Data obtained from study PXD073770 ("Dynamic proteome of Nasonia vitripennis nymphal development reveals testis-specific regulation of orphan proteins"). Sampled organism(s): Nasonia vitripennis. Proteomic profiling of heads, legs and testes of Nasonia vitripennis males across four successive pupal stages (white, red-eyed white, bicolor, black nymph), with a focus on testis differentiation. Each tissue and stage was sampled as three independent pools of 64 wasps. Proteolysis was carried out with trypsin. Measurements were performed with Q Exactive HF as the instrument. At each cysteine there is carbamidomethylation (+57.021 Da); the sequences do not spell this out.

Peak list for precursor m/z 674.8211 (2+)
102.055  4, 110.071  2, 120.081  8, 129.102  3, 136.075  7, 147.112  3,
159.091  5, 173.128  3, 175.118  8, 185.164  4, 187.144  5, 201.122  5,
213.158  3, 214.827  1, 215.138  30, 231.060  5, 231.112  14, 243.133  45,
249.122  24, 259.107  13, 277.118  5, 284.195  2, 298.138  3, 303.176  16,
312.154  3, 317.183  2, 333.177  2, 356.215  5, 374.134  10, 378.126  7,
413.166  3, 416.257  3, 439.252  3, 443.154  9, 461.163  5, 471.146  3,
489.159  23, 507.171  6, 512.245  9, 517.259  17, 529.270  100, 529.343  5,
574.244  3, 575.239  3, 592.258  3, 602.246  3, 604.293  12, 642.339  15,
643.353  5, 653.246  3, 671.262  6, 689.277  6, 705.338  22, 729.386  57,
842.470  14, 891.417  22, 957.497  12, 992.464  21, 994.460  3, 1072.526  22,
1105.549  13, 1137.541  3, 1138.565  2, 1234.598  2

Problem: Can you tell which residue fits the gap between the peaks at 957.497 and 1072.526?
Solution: Gap 115.029: aspartate (D), residue mass 115.027.

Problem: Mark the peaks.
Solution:
175.118	y1 +R
303.176	y2 +Q
529.270	y4 +PE
729.386	y6 +SI
842.470	y7 +L
957.497	y8 +D
1072.526	y9 +D
277.118	b2 +EF
507.171	b4 +DD
512.245	y4-NH3
259.107	b2-H2O
374.134	b3-H2O
489.159	b4-H2O
602.246	b5-H2O
689.277	b6-H2O
102.055	a1
249.122	a2
173.128	int LS-CO
201.122	int LS
231.060	int DD
378.126	int FDD
120.081	imm. F

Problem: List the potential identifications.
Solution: EFDDLSIPEQR - confident
Probably co-isolated: LELTWTSPSGEK, charge 2, m/z 674.34; its peaks: y1 147.112, b2 243.133, y3 333.177, b3 356.215, y5 517.259, y6 604.293, y7 705.338, y8 891.417, y9 992.464, y10 1105.549, y11 1234.598